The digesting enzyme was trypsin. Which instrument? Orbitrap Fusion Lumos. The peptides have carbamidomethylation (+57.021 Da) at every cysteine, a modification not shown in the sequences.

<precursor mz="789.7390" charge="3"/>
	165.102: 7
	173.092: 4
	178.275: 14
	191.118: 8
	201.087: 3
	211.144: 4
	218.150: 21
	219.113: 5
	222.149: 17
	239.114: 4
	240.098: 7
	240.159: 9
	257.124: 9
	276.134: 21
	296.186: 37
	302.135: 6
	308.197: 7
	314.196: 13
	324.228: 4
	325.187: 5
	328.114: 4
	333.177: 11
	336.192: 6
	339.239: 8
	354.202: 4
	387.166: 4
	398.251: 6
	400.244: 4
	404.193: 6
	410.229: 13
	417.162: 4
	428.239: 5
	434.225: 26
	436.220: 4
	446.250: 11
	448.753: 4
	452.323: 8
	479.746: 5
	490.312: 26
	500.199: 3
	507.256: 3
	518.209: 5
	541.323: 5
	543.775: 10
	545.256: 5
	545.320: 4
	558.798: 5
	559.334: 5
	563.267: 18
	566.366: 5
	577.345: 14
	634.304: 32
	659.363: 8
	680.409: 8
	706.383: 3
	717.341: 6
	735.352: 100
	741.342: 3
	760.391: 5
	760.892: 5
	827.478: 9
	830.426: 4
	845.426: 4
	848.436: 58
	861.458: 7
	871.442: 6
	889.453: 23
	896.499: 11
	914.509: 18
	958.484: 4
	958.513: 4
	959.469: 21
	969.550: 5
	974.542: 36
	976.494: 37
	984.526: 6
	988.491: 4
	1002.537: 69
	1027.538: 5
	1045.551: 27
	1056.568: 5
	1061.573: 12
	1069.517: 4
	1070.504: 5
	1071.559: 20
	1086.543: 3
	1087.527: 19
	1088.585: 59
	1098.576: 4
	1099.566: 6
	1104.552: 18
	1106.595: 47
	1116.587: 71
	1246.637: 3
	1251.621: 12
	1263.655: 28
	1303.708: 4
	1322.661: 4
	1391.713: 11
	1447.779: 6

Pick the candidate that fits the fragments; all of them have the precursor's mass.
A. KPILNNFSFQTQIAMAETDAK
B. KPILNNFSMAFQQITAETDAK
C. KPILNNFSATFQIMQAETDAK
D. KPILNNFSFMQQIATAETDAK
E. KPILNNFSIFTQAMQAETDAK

Choice B, KPILNNFSMAFQQITAETDAK.

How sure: 0.99
Ions assigned: 735.352 y7, 1116.587 b10, 1088.585 a10, 848.436 y8, 976.494 y9, 634.304 y6, 1263.655 b11, 1045.551 b9, 434.225 y4, 276.134 internal FQ, 959.469 y9-NH3, 218.150 y2, 1087.527 y10-NH3, 914.509 b8, 563.267 y5, 1104.552 y10, 1251.621 y11, 896.499 b8-H2O, 333.177 y3, 1391.713 b12, 543.775 y10-H2O²⁺, 827.478 b7, 257.124 internal QQ, 680.409 b6, 452.323 b4, 339.239 b3, 191.118 internal AF-CO, 717.341 y7-H2O, 302.135 internal TAE, 404.193 internal FQQ, 1099.566 b10-NH3, 545.256 y5-H2O, 760.892 b13²⁺ 13C, 1027.538 b9-H2O, 566.366 b5, 479.746 y9-H2O²⁺, 558.798 b10²⁺, 219.113 internal AF, 760.391 b13²⁺, 173.092 internal TA, 958.484 y9-H2O, 417.162 internal AETD, 830.426 y8-H2O, 448.753 b8-H2O²⁺, 1322.661 y12, 324.228 internal PIL, 1098.576 b10-H2O, 211.144 internal PI, 1086.543 y10-H2O, 201.087 internal AE, 1246.637 b11-NH3